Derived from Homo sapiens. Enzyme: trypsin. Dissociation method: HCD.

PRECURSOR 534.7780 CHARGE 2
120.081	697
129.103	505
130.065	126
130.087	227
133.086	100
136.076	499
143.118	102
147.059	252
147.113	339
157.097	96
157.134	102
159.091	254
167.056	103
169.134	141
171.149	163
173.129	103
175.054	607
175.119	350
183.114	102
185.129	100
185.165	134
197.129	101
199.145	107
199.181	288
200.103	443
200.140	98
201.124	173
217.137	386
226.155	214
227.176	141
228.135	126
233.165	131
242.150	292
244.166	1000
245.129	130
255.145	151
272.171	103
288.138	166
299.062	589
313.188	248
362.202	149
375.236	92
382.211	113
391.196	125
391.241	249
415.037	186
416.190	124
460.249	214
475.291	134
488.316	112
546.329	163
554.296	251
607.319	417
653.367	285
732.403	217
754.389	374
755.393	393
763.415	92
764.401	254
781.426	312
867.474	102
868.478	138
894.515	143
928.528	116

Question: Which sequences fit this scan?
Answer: [Carbamyl]-MIQVYFPK
Confidence in the match: 99%

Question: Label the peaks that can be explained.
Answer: 120.081 (imm. F), 129.103 (y1-H2O), 130.087 (y1-NH3), 136.076 (imm. Y), 147.059 (a1), 147.113 (y1), 175.054 (b1), 226.155 (y2-H2O), 244.166 (y2), 288.138 (b2), 391.196 (internal QVY), 554.296 (y4), 653.367 (y5), 764.401 (y6-NH3), 781.426 (y6), 894.515 (y7)

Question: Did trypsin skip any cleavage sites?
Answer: Count: 0.

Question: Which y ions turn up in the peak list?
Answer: y1, y2, y4, y5, y6 and y7.

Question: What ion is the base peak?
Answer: The peak at m/z 244.166 is y2: the last 2 residues (PK), charge 1+.

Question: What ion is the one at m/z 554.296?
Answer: The signal at m/z 554.296 corresponds to y4, namely the last 4 residues (YFPK), charge 1+.